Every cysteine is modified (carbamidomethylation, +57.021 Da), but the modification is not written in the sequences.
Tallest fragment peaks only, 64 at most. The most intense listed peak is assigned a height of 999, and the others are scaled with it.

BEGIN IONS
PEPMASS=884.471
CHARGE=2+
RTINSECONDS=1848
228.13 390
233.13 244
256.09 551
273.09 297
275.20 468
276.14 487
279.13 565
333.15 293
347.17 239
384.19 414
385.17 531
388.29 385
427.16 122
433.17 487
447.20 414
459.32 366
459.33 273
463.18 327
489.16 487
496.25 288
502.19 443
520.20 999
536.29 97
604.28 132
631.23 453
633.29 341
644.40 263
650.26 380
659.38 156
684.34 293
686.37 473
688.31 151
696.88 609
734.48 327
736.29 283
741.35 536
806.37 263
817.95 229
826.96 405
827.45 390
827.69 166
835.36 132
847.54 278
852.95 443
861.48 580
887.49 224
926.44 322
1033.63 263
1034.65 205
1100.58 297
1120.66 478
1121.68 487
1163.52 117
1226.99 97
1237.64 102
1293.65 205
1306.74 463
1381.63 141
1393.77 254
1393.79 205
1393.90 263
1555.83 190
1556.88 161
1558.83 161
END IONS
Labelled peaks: 347.17 (int(FQA)); 388.29 (y3); 459.33 (y4); 463.18 (b4); 502.19 (b5-H2O); 520.20 (b5); 631.23 (b6-NH3); 696.88 (y13²⁺); 817.95 (y15-H2O²⁺); 826.96 (y15²⁺); 847.54 (y7); 1033.63 (y9); 1120.66 (y10); 1163.52 (b11-H2O); 1555.83 (y14)
Best match: DPYSGQSVSLFQALKK - firm
PTMs: none
Formula: C80H126N20O25
Share of listed intensity explained: 27%
Bonds covered: 10 of 15
From protein: Plectin (Plec, Q9QXS1)
Position in protein: 3251-3266
Species: Mus musculus
Order taken from the database: V8-S9, L10-Q12, L14-K16

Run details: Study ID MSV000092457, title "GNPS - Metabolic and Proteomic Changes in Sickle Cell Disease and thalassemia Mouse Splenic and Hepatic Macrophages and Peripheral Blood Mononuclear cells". Sample origin: Mus musculus. Sample conditions: material: spleen macrophages; health: beta-thalassemia; genotype: Hbbth3/+ (heterozygous beta1/beta2 globin deletion). Enzyme used for proteolysis: trypsin. Spectra were acquired on timsTOF Pro 2.